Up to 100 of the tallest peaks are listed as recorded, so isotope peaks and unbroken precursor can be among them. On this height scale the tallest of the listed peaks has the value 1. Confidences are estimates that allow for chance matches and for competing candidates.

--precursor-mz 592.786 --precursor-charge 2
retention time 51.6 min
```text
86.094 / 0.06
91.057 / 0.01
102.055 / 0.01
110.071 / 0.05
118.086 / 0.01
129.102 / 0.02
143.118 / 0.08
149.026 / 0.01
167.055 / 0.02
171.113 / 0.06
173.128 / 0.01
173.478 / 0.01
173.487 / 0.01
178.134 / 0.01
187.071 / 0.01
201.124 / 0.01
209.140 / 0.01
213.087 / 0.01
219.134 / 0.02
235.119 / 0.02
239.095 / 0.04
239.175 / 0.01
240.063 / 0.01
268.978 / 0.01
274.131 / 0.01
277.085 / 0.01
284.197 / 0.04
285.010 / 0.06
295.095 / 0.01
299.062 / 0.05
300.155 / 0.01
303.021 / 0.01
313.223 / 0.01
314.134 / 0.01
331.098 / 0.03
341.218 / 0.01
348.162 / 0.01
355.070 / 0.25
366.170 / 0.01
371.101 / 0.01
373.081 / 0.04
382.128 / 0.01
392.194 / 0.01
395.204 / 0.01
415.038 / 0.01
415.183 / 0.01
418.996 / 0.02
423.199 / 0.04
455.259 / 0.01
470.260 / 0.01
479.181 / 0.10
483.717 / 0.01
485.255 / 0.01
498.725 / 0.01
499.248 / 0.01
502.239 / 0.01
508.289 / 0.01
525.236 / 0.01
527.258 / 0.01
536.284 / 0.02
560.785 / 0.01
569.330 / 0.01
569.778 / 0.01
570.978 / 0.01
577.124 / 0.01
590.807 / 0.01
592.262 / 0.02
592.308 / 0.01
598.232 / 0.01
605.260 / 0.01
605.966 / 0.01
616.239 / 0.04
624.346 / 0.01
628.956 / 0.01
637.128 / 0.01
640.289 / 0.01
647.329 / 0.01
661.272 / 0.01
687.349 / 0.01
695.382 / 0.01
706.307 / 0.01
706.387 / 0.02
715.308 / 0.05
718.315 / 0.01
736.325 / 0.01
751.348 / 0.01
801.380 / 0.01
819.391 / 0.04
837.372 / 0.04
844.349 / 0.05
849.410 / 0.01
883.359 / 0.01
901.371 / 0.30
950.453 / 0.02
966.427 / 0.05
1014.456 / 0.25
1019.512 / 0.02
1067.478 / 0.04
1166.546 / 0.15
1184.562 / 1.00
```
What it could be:
1. GLLGEVHPSEM(+15.99) (0.99)
Molecular formula: C50H81N13O18S | Matched intensity: 64% | Backbone bonds with an ion: 9 of 10 | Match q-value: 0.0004 | Precursor neutral mass: 1183.557 Da
Assigned peaks:
y2+ 295.095
y3+ 382.128
y4+ 479.181
y5+ 616.239
y6+ 715.308
y7+ 844.349
y8+ 901.371
y9+ 1014.456
b2+ 171.113
b3+ 284.197
b4+ 341.218
b5+ 470.260
b6+ 569.330
b7+ 706.387
b10+ 1019.512
y2-H2O+ 277.085
y4-CH4SO+ 415.183
y5-H2O+ 598.232
y8-CH4SO+ 837.372
y8-H2O+ 883.359
y9-CH4SO+ 950.453
y9-H2O++ 498.725
a2+ 143.118
a4+ 313.223
precursor-CH4SO++ 560.785
precursor+ 1184.562
LGE internal 300.155
PSE internal 314.134
GEVH internal 423.199
Imm-E 102.055
Imm-H 110.071
Probable second peptide in the scan: KTMEDTLM(+15.99)TV (2+), giving y1+ 118.086, y2+ 219.134, y3+ 366.170, b5+ 605.260, b6+ 706.307, b7+ 819.391, b8+ 966.427, b9+ 1067.478

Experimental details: Sample species: Homo sapiens. Conditions of this sample: run type: fraction series; strain: SK-N-MC expressing HLA-A*02:01; material: cells; health: Ewing sarcoma; treatment: untreated; extract: HLA class I peptides (bb7.2 immunoprecipitation); fraction: 2. No enzymatic digestion preceded the measurement of these peptides. For these measurements the instrument was Orbitrap Fusion.